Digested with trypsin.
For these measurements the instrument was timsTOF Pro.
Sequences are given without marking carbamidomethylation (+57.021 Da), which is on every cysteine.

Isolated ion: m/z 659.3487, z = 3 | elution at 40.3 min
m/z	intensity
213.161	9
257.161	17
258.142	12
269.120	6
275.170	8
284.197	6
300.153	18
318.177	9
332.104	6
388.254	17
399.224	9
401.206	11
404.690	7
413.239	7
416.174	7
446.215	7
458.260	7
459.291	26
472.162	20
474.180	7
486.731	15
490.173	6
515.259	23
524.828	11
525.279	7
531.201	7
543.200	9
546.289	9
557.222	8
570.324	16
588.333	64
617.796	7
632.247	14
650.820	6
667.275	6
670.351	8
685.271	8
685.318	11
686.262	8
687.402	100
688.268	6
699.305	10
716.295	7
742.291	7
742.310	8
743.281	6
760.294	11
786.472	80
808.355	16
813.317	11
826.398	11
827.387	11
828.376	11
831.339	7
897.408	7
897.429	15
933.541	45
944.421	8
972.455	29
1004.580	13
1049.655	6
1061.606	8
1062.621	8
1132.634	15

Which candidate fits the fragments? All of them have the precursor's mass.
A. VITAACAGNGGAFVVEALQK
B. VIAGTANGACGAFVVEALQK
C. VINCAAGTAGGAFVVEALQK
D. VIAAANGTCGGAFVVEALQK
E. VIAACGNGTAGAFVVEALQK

(E)

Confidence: confident
Fragment matches: y6 (687.40), y7 (786.47), y5 (588.33), y8 (933.54), b11 (972.46), y4 (459.29), b5 (515.26), internal-VEA (300.15), y3 (388.25), y2-H2O (257.16), y5-H2O (570.32), b10-H2O (897.43), y11 (1132.63), y9 (1004.58), y2-NH3 (258.14), internal-VVEA (399.22), b2 (213.16), y2 (275.17), y10 (1061.61), internal-VEAL (413.24), internal-CGN (332.10), b3 (284.20)